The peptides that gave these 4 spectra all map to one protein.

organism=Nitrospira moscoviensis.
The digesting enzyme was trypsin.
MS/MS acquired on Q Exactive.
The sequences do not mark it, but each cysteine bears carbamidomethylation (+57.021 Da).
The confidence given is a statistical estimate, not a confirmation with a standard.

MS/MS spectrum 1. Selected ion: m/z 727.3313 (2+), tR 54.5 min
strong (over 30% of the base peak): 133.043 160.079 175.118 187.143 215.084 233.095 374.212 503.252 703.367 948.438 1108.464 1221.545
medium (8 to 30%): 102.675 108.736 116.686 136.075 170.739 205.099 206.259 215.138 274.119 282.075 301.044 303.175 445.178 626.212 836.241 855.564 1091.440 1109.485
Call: MTLCNMSIEAGAR
Reliability: 0.99
Explained peaks: 948.438 is y9; 703.367 is y7; 215.084 is b2-H2O; 1108.464 is y10; 1221.545 is y11; 374.212 is y4; 133.043 is imm(C(cam)); 175.118 is y1; 233.095 is b2; 503.252 is y5; 303.175 is y3; 1091.440 is y10-NH3; 205.099 is a2

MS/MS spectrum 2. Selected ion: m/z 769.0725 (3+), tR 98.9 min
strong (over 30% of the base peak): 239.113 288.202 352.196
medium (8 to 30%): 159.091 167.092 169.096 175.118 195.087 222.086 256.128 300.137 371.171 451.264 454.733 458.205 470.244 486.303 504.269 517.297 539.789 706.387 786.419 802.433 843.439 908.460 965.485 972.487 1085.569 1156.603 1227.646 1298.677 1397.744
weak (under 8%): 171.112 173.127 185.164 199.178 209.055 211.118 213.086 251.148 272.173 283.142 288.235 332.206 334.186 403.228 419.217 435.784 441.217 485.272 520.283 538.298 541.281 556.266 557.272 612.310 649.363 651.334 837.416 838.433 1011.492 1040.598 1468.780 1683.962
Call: THLVSPAMAVAAAIEGHFVDIR
Reliability: 0.99
Explained peaks: 288.202 is y2; 239.113 is b2; 352.196 is b3; 195.087 is internal GH; 843.439 is y7; 1298.677 is y12; 972.487 is y8; 454.733 is b9++; 1227.646 is y11; 1156.603 is y10; 175.118 is y1; 908.460 is b9; 1085.569 is y9; 371.171 is internal PAMA; 504.269 is b10++; 167.092 is internal GH-CO; 706.387 is b7; 451.264 is b4; 169.096 is internal PA; 539.789 is b11++; 1397.744 is y13; 470.244 is internal PAMAV; 300.137 is internal PAM; 256.128 is internal SPA; 786.419 is y6; 649.363 is y5; 251.148 is internal HL; 520.283 is b5-H2O; 334.186 is b3-H2O; 837.416 is b8; 1468.780 is y14; 403.228 is y3; 538.298 is b5; 211.118 is a2; 171.112 is internal AV; 419.217 is b8++; 541.281 is internal PAMAVA; 485.272 is y4-NH3

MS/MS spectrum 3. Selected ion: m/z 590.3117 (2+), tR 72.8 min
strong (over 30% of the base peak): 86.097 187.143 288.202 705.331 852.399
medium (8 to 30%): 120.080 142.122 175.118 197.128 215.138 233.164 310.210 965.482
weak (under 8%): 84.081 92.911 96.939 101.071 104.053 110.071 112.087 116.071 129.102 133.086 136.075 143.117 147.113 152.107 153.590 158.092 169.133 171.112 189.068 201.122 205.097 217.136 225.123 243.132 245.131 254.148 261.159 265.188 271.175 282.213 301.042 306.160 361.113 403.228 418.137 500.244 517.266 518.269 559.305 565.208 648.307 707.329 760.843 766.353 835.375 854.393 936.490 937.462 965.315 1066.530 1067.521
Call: ITLFGMNDIR
Reliability: 0.99
Explained peaks: 86.097 is imm(L/I); 288.202 is y2; 187.143 is a2; 852.399 is y7; 705.331 is y6; 197.128 is b2-H2O; 215.138 is b2; 120.080 is imm(F); 965.482 is y8; 175.118 is y1; 233.164 is internal LF-CO; 310.210 is b3-H2O; 1066.530 is y9; 104.053 is imm(M); 648.307 is y5; 261.159 is internal LF; 271.175 is y2-NH3; 158.092 is y1-NH3; 418.137 is internal GMND; 403.228 is y3; 835.375 is y7-NH3; 205.097 is internal FG; 517.266 is y4; 112.087 is imm(R-NH3); 500.244 is y4-NH3; 189.068 is internal GM; 361.113 is internal MND

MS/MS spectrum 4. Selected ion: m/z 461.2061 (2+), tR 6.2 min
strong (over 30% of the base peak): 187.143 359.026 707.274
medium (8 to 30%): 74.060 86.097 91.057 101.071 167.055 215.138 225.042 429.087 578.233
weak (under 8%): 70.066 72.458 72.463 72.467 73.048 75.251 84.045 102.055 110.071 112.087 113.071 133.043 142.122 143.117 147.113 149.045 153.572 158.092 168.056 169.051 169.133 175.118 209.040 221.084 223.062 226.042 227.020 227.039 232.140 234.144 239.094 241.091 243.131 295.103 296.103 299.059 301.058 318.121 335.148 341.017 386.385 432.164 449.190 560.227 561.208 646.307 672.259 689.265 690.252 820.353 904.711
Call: TLEENCR
Reliability: 0.99
Explained peaks: 187.143 is a2; 707.274 is y5; 86.097 is imm(L/I); 578.233 is y4; 215.138 is b2; 74.060 is a1; 175.118 is y1; 449.190 is y3; 689.265 is y5-H2O; 432.164 is y3-NH3; 84.045 is imm(E-H2O); 318.121 is y2-NH3; 102.055 is imm(E); 112.087 is imm(R-NH3); 335.148 is y2; 560.227 is y4-H2O; 158.092 is y1-NH3; 133.043 is imm(C(cam)); 690.252 is y5-NH3; 820.353 is y6; 561.208 is y4-NH3; 243.131 is internal LE

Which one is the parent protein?
3-isopropylmalate dehydratase large subunit (leuC, A0A0K2GK01).

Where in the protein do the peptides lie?
TLEENCR (86-92), ITLFGMNDIR (96-105), MTLCNMSIEAGAR (218-230), THLVSPAMAVAAAIEGHFVDIR (443-464).

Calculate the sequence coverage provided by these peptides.
Covered: 52 of 467 residues = 11%.